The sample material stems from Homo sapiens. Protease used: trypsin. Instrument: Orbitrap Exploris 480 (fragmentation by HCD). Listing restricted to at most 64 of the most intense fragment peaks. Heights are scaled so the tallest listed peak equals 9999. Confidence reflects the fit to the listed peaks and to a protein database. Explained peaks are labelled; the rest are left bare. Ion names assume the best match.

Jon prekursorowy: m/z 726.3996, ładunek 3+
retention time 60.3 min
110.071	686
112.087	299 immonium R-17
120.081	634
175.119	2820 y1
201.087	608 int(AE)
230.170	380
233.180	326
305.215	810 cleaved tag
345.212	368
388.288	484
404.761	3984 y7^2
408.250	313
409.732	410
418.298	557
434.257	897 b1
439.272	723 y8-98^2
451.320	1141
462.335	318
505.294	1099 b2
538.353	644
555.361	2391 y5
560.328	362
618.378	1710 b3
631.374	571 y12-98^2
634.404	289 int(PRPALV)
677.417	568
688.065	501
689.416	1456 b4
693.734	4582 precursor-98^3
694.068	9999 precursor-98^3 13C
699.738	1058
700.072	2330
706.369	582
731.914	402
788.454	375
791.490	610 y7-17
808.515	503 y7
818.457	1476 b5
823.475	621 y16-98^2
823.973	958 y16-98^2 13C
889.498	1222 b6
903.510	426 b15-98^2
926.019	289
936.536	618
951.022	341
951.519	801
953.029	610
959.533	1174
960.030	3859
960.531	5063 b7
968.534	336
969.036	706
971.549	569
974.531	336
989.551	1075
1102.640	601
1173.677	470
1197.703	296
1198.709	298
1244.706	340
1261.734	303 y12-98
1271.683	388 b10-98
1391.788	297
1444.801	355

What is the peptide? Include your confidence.
1. (tmtpro)-EALAEAALES(ph)PRPALVR (confidence 90%)

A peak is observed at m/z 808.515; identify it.
That peak, m/z 808.515, is y7: the last 7 residues (PRPALVR), charge 1+.

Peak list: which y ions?
y1, y5 and y7.

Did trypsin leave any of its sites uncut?
None.